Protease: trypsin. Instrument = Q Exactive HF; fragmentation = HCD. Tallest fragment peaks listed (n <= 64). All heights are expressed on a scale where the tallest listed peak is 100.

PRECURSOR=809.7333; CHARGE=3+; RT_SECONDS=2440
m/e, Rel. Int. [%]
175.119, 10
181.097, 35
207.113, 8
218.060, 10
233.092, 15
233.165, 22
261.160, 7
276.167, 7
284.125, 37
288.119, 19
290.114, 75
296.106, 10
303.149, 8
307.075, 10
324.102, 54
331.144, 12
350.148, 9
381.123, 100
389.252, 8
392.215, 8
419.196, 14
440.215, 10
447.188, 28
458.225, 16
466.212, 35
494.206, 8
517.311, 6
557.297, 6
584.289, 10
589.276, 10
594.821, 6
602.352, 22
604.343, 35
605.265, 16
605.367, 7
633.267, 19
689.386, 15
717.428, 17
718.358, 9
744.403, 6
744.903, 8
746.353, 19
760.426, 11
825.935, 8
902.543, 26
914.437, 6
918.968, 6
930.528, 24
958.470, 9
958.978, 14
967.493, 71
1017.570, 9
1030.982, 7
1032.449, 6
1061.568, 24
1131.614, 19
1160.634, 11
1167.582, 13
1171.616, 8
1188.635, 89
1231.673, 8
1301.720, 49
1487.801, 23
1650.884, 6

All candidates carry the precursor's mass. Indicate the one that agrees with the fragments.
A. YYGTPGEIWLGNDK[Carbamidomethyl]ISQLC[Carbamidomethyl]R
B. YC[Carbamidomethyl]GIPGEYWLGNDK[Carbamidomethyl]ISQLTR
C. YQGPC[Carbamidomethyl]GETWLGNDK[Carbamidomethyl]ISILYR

Select B (YC[Carbamidomethyl]GIPGEYWLGNDK[Carbamidomethyl]ISQLTR).

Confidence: strong
Peak labels:
b3	381.123
y10	1188.635
y16++	967.493
b2	324.102
y11	1301.720
internal PGE	284.125
a4	466.212
y5	604.343
internal PGEY	447.188
y7	902.543
y12	1487.801
internal PGEYWL	746.353
internal PGEYW	633.267
y9	1131.614
y6	717.428
y16-NH3++	958.978
internal C[Carbamidomethyl]GI	331.144
internal C[Carbamidomethyl]G	218.060
a2	296.106
y1	175.119
y8	1017.570
internal YW	350.148
y3	389.252
y10-NH3	1171.616
y12++ isotope	744.903
y13++	825.935
b4	494.206
y2	276.167
y4	517.311
y12++	744.403
y10++	594.821
y15++	918.968